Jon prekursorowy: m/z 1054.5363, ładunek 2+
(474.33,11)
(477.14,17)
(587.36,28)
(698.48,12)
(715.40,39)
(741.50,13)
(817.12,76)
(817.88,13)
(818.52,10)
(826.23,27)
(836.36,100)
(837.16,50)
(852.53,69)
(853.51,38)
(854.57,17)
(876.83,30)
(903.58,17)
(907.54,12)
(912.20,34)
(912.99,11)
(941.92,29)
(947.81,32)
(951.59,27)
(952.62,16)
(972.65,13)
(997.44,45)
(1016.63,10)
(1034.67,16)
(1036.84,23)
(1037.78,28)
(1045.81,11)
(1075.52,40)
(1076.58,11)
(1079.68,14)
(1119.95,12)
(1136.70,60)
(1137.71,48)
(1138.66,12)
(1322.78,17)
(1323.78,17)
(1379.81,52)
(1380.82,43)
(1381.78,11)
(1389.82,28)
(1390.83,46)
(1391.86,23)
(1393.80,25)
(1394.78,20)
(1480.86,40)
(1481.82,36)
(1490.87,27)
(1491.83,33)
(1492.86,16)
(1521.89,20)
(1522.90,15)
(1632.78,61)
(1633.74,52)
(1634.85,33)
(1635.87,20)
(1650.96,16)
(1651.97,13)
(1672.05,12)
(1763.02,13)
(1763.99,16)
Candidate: DVAATGLTGWGQVHQLQGNR (prob. 99%)
Precursor mass error: +1.0 ppm | Matched intensity: 50% | Bond coverage: 16 of 19 | Protein match: PB1 domain-containing protein (CHLRE_10g430501v5, A0A2K3D9U2) | Location: 399-418 | Order not fixed by the main ion series: G6-L7, G18-R20
Explained peaks: {"y4": 474.33, "y5": 587.36, "y6-NH3": 698.48, "y6": 715.40, "y15++": 826.23, "y7": 852.53, "y7 iso1": 853.51, "y16++": 876.83, "y17++": 912.20, "y18++": 947.81, "y8": 951.59, "y8 iso1": 952.62, "b10": 972.65, "y19++": 997.44, "precursor-H2O++": 1045.81, "y9": 1079.68, "y10": 1136.70, "y10 iso1": 1137.71, "y11": 1322.78, "y11 iso1": 1323.78, "y12": 1379.81, "y12 iso1": 1380.82, "b14": 1393.80, "b14 iso1": 1394.78, "y13": 1480.86, "y13 iso1": 1481.82, "b15": 1521.89, "b15 iso1": 1522.90, "y15": 1650.96, "y15 iso1": 1651.97, "b17": 1763.02, "b17 iso1": 1763.99}

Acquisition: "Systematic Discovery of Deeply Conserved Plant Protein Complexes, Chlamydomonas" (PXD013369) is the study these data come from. The biological source of the sample is Chlamydomonas reinhardtii. Conditions of this sample: run type: fraction series; strain: UTEX 2337 (cell wall-less); material: whole cells; extract: nuclear extract (CelLytic PN kit); method: size exclusion fractionation (BioSep-SEC-s4000), Orbitrap Fusion; fraction: 27. Proteins were digested with trypsin. Expect fragment mass errors of up to 0.5 m/z.